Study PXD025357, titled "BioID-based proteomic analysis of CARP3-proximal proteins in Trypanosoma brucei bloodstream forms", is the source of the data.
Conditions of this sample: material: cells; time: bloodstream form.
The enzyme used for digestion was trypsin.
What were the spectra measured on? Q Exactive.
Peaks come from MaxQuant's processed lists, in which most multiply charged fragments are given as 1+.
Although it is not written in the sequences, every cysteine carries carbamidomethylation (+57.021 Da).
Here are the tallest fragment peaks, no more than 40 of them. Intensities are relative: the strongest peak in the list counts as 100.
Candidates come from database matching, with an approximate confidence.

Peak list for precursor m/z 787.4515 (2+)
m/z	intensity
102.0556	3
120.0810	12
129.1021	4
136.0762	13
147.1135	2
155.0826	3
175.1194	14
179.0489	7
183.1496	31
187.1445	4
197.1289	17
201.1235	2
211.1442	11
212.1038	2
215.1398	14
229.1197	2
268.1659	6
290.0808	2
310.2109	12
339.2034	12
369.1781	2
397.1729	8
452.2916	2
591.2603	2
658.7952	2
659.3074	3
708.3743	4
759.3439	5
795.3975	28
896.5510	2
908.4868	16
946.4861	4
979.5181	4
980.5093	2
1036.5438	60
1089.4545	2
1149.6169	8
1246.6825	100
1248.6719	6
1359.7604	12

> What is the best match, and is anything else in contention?
ITIPIGAISSLFADR
ID confidence: 0.99

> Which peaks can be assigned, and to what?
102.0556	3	?
120.0810	12	imm. F
129.1021	4	?
136.0762	13	?
147.1135	2	?
155.0826	3	?
175.1194	14	y1
179.0489	7	?
183.1496	31	int(IP-CO)
187.1445	4	a2
197.1289	17	b2-H2O
201.1235	2	int(IS)
211.1442	11	int(IP)
212.1038	2	?
215.1398	14	b2
229.1197	2	?
268.1659	6	int(PIG)
290.0808	2	?
310.2109	12	b3-H2O
339.2034	12	int(PIGA)
369.1781	2	?
397.1729	8	?
452.2916	2	?
591.2603	2	?
658.7952	2	?
659.3074	3	?
708.3743	4	y6
759.3439	5	?
795.3975	28	y7
896.5510	2	?
908.4868	16	y8
946.4861	4	?
979.5181	4	y9
980.5093	2	?
1036.5438	60	y10
1089.4545	2	?
1149.6169	8	y11
1246.6825	100	y12
1248.6719	6	?
1359.7604	12	y13